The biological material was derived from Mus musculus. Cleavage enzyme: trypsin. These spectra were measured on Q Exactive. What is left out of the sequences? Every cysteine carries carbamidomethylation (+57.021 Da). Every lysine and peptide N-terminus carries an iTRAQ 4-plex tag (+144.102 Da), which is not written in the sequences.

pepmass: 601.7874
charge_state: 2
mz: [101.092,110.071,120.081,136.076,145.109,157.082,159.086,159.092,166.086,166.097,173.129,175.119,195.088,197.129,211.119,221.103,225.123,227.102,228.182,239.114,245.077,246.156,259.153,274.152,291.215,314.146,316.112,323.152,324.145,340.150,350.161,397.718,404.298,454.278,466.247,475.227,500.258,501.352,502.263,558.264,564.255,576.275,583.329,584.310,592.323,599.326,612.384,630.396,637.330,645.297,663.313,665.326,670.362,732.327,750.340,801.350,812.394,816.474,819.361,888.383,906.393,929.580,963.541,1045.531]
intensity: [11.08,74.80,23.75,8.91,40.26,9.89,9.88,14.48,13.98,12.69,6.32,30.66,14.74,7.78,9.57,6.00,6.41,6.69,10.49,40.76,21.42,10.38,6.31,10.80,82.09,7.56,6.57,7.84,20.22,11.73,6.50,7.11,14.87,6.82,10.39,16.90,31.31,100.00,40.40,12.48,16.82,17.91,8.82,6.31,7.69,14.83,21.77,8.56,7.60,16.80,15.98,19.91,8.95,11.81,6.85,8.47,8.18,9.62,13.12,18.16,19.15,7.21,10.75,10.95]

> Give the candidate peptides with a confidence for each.
NSETSSSSLF (near certain, 99%)

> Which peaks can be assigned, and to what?
* 120.081 = imm(F)
* 145.109 = tag ion
* 166.086 = y1
* 259.153 = b1
* 475.227 = b3
* 558.264 = b4-H2O
* 576.275 = b4
* 645.297 = b5-H2O
* 663.313 = b5
* 732.327 = b6-H2O
* 750.340 = b6
* 819.361 = b7-H2O
* 906.393 = b8-H2O

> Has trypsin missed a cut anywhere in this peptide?
None.

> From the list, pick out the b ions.
b1, b3, b4, b5 and b6.